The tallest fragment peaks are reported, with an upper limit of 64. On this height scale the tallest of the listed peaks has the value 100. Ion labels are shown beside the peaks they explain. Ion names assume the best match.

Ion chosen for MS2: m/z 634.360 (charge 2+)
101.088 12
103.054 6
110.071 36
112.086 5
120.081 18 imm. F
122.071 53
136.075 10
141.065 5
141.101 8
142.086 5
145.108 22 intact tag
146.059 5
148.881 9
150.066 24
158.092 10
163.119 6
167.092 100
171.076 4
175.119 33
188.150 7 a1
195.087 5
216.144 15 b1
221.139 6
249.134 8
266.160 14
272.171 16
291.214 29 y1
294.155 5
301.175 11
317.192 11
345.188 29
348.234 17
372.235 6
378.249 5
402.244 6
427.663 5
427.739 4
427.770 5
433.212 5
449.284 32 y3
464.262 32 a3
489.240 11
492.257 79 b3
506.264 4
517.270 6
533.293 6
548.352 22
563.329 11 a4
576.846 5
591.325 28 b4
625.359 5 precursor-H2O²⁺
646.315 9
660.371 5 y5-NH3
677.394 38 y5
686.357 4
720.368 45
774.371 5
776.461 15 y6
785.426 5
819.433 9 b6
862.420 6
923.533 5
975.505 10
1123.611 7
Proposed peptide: (itraq4)-AFEVLDSAK(itraq4) [85%] / (itraq4)-AEFVLDSAK(itraq4) [10%]
Modifications: an iTRAQ 4-plex tag on the N-terminus and an iTRAQ 4-plex tag on K9
Molecular formula: C52[13C]6H94N12[15N]2O17
Theoretical neutral mass: 1266.7063 Da
Matched intensity: 35%
Cleavages seen: 5 of 8
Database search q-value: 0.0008
Organism: Homo sapiens
Neutral mass: 1266.705 Da

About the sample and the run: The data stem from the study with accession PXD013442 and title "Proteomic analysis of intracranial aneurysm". The sample is from Homo sapiens. Experimental condition: material: brain vessel tissue; groups in itraq mix: control and three intracranial aneurysm subgroups (pooled). Enzyme used for proteolysis: trypsin. Acquired on LTQ Orbitrap with HCD.